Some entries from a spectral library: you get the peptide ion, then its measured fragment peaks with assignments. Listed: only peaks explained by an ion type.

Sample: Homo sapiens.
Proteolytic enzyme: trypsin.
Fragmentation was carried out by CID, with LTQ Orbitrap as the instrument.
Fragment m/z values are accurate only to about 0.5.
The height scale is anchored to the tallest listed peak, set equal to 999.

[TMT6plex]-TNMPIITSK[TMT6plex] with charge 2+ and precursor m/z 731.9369
376.17:490 [y1] 377.14:163 [y1 isotope] 445.15:445 [b2] 463.20:206 [y2]
548.24:362 [a3] 564.24:523 [y3] 576.25:566 [b3] 677.35:263 [y4]
723.19:593 [prec-H2O²⁺] 786.36:306 [b5] 787.49:117 [b5 isotope] 887.50:999 [y6]
888.42:234 [y6 isotope] 899.49:327 [b6] 1000.41:116 [b7] 1018.55:131 [y7]
1132.65:198 [y8]
Confidence in the match: almost certain

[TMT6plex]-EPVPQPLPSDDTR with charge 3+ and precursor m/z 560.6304
276.09:62 [y2] 345.76:149 [y6²⁺] 359.16:26 [b1] 390.83:201 [b5²⁺]
439.30:390 [b6²⁺] 450.83:453 [y8²⁺] 456.17:14 [b2] 495.84:631 [b7²⁺]
527.30:78 [a3] 555.36:680 [b3] 593.18:10 [y5] 690.27:999 [y6]
780.39:428 [b5] 781.51:142 [b5 isotope] 803.29:21 [y7] 804.20:10 [y7 isotope]
900.37:591 [y8] 990.54:48 [b7] 991.57:35 [b7 isotope]
Confidence in the match: almost certain